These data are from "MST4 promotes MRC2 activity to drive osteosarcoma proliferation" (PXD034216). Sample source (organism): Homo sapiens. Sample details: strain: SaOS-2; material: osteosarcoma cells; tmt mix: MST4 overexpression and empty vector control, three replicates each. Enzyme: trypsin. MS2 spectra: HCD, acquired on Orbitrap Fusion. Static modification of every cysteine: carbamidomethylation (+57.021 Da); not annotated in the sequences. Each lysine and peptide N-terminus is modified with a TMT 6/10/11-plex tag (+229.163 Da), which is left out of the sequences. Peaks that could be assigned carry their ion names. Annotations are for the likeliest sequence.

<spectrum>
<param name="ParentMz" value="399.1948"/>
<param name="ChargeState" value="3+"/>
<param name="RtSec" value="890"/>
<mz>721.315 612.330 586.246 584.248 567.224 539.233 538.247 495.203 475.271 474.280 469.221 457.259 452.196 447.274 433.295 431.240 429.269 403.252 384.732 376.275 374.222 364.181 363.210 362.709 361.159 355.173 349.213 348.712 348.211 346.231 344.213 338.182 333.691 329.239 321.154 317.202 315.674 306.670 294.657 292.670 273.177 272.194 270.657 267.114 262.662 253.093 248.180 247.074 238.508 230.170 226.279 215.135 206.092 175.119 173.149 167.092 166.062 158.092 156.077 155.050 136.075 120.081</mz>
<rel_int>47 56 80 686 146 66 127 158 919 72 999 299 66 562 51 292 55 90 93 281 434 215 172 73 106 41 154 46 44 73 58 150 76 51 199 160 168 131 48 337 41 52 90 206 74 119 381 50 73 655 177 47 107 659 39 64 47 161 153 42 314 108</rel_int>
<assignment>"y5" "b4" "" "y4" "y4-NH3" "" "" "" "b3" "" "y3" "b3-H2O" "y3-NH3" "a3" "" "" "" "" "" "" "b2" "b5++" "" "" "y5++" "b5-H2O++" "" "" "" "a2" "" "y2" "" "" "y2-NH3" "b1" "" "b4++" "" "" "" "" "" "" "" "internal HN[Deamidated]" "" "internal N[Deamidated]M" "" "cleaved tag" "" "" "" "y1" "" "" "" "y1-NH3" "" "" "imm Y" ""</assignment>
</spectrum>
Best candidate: SGTHN[Deamidated]MYR (99%)
Mods: deamidation on N5 | Monoisotopic mass: 1194.5654 Da | Explained intensity: 63% | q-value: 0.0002 | Species: Homo sapiens | Neutral mass: 1194.563 Da